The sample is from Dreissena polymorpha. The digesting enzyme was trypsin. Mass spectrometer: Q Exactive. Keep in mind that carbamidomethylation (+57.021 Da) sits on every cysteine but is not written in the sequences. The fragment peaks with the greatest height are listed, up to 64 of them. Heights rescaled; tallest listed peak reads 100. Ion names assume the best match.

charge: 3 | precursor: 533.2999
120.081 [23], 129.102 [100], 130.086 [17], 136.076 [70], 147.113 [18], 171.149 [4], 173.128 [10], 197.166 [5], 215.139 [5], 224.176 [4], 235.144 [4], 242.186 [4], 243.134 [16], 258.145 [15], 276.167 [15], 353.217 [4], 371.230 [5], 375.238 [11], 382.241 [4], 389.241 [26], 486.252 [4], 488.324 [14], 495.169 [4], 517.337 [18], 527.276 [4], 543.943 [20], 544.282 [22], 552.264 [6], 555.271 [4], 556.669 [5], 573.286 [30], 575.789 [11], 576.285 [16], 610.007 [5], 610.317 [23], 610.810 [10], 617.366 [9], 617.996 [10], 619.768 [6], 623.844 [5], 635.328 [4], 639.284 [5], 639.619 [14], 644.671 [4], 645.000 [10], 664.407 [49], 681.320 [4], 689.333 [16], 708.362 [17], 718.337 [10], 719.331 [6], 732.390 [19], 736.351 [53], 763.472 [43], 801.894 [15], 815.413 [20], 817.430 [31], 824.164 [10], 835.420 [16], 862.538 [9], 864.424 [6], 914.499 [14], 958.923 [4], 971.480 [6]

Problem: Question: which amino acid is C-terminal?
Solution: K = lysine.

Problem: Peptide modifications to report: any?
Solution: No, there is none to report.

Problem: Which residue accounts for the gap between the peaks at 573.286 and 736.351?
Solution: The match is tyrosine (Y): gap 163.065, residue mass 163.063.

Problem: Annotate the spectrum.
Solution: 120.08 F immonium, 129.10 y1-H2O, 130.09 y1-NH3, 136.08 Y immonium, 147.11 y1, 215.14 int. LE-CO, 224.18 b2-H2O, 242.19 b2, 243.13 int. LE, 258.15 y2-H2O, 353.22 b3-H2O, 371.23 b3, 375.24 int. VFK, 382.24 y6++, 389.24 y3, 488.32 int. VFKI, 495.17 int. ESDY, 517.34 y4, 555.27 b5-H2O, 573.29 b5, 664.41 y5, 708.36 a6, 718.34 b6-H2O, 719.33 b6-NH3, 736.35 b6, 763.47 y6, 835.42 b7, 862.54 y7

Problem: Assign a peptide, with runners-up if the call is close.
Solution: KLESDYVVFKIEK (99%)